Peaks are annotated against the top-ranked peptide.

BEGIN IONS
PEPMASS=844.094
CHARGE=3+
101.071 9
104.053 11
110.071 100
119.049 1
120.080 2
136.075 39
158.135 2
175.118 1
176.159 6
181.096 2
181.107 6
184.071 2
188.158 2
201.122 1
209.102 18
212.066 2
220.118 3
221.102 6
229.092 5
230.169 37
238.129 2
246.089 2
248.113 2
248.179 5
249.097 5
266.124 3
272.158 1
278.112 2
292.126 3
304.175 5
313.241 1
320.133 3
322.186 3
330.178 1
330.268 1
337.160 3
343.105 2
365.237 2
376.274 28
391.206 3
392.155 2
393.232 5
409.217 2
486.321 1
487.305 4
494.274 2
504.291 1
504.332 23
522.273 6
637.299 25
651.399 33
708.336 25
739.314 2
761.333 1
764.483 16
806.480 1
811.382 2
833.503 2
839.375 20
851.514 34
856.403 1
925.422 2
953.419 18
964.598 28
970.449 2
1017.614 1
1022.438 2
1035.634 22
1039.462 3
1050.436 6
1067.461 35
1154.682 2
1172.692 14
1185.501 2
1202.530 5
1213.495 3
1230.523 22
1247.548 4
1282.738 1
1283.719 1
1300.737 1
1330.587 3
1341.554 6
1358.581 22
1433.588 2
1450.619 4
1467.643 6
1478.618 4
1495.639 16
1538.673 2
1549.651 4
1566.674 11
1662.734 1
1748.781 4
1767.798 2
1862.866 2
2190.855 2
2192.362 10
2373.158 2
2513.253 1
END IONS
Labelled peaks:
mz,ion
376.274,y1
504.332,y2
651.399,y3
764.483,y4
851.514,y5
964.598,y6
1035.634,y7
1172.692,y8
393.232,b1
522.273,b2
637.299,b3
708.336,b4
839.375,b5
953.419,b6
1067.461,b7
1230.523,b8
1358.581,b9
1495.639,b10
1566.674,b11
486.321,y2-H2O
487.305,y2-NH3
833.503,y5-H2O
1154.682,y8-H2O
1282.738,y9-H2O
1283.719,y9-NH3
1050.436,b7-NH3
1213.495,b8-NH3
1341.554,b9-NH3
1478.618,b10-NH3
739.314,b10-H2O++
1549.651,b11-NH3
1662.734,b12-NH3
1748.781,b13-H2O
365.237,a1
494.274,a2
811.382,a5
925.422,a6
1039.462,a7
1202.530,a8
1330.587,a9
1467.643,a10
1538.673,a11
181.107,int(HA-CO)
201.122,int(LS)
209.102,int(HA)
229.092,int(NN)
238.129,int(QH-CO)
246.089,int(MN)
266.124,int(QH)
272.158,int(ALS)
278.112,int(NY)
292.126,int(YQ)
322.186,int(HAL)
337.160,int(QHA)
392.155,int(NNY)
409.217,int(HALS)
101.071,Q immonium
104.053,M immonium
110.071,H immonium
120.080,F immonium
136.075,Y immonium
230.169,whole tag
Putative IDs:
* [TMT6plex]-YEDAMNNYQHALSLFQK[TMT6plex] (0.99)
Formula: C108[13C]8H174N26[15N]2O33S
Theoretical neutral mass: 2529.2728 Da
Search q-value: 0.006
Precursor neutral mass: 2529.260 Da
Residues the ladder does not order: none

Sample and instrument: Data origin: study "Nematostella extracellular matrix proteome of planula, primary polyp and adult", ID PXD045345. Organism(s): Nematostella vectensis. Conditions of this sample: material: decellularized mesoglea (extracellular matrix). For digestion, trypsin was used. MS instrument: Q Exactive.